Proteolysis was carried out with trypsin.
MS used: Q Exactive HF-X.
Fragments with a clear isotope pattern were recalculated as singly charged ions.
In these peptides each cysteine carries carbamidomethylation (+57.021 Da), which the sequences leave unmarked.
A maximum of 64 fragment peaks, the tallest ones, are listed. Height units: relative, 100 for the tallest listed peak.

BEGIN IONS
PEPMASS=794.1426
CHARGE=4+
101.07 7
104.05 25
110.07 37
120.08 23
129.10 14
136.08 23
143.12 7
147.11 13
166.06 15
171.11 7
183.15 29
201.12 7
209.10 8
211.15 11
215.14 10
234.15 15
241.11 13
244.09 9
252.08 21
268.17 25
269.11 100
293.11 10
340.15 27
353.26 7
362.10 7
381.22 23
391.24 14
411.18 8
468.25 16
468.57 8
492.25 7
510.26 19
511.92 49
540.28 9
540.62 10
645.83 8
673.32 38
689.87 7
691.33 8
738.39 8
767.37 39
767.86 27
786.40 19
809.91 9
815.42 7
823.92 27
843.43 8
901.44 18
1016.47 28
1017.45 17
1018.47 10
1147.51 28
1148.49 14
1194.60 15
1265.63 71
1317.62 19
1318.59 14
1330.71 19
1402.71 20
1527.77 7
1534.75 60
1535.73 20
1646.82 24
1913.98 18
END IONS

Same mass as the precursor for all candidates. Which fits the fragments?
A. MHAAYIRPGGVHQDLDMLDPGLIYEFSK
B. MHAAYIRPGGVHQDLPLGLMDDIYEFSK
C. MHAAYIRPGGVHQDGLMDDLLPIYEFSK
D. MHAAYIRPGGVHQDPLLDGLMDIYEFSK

MHAAYIRPGGVHQDLPLGLMDDIYEFSK (B).

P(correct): 0.99
Peak identities:
269.11  b2
511.92  b14(3+)
767.37  b14(2+)
673.32  y5
110.07  H immonium
183.15  int(LP-28)
1147.51  y9
1016.47  y8
823.92  b15(2+)
340.15  b3
268.17  int(PLG)
104.05  M immonium
1646.82  b15
381.22  y3
136.08  Y immonium
120.08  F immonium
510.26  y4
1317.62  y11
786.40  y6
901.44  y7
1913.98  b18
1194.60  b22(2+)
234.15  y2
129.10  y1-18
147.11  y1
241.11  a2
211.15  int(LP)
293.11  int(YE)
244.09  int(QD)
411.18  b4
645.83  b12(2+)
209.10  int(HA)
843.43  b7
101.07  Q immonium
171.11  int(LG)
492.25  y4-18
143.12  int(LG-28)